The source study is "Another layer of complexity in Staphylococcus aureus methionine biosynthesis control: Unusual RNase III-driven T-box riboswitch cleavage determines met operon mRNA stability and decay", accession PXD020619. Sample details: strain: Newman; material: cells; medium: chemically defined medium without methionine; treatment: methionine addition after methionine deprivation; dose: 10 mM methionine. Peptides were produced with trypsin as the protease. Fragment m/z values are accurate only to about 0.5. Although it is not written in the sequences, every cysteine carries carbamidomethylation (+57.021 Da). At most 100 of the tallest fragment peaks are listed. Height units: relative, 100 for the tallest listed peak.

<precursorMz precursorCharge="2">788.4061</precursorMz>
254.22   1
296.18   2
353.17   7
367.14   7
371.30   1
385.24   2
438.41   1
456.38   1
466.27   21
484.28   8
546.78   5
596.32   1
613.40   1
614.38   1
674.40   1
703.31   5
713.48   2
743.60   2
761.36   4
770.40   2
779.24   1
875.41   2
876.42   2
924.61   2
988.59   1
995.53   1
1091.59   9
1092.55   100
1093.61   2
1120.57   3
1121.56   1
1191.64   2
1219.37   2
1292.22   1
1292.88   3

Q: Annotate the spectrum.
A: [(761.36, "y6"), (1092.55, "y9 +PAY"), (546.78, "y9^2"), (703.31, "y12^2 +ITV"), (484.28, "b5"), (296.18, "y2-H2O"), (466.27, "b5-H2O"), (1093.61, "y9+i")]

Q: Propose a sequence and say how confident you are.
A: AVITVPAYFNDAER[Label:13C(6)15N(4)]
Conf.: very strong, 99%
Alternatives: nothing close

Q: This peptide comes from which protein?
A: Chaperone protein DnaK (dnaK, A6QHC3), residues 112 to 125.

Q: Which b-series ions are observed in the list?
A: b5.

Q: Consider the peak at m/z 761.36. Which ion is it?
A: The ion y6 gives the peak at m/z 761.36; it corresponds to the last 6 residues (FNDAER), charge 1+.

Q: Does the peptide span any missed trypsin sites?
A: Zero missed sites.